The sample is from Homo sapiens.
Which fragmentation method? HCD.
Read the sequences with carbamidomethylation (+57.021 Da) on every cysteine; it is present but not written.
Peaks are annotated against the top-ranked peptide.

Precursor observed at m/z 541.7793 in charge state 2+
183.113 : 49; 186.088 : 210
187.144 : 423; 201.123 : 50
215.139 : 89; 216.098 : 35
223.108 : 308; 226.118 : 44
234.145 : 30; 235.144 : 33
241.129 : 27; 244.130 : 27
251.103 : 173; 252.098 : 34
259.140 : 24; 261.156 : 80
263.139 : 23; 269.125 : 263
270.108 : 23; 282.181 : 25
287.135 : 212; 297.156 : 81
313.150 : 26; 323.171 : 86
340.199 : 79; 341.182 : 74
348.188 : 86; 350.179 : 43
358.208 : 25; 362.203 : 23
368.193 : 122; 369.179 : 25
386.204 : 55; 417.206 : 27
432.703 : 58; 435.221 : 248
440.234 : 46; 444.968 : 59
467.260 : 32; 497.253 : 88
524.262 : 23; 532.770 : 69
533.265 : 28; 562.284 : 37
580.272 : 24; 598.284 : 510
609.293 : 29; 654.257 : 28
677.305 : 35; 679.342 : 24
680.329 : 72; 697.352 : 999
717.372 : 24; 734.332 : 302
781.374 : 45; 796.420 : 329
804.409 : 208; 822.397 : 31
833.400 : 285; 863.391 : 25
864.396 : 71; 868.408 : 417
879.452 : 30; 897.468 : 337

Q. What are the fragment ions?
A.
183.113 → internal TV-18
186.088 → b_2
201.123 → internal TV
216.098 → internal NT
223.108 → internal YS-28
235.144 → internal VY-28
244.130 → y_2-17
251.103 → internal YS
259.140 → a_3
261.156 → y_2
263.139 → internal VY
269.125 → b_3-18
270.108 → b_3-17
287.135 → b_3
348.188 → y_3
358.208 → a_4
368.193 → b_4-18
369.179 → b_4-17
386.204 → b_4
417.206 → y_4-18
435.221 → y_4
440.234 → y_8-18^2+
467.260 → b_5-18
497.253 → y_9-18^2+
532.770 → p-18^2+
533.265 → p-17^2+
580.272 → y_5-18
598.284 → y_5
679.342 → y_6-18
680.329 → y_6-17
697.352 → y_6
796.420 → y_7
822.397 → b_8
879.452 → y_8-18
897.468 → y_8

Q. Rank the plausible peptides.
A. ANTVVYSSNK
Probability: 99%
Also possible: none

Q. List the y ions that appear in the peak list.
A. y2, y3, y4, y5, y6, y7 and y8.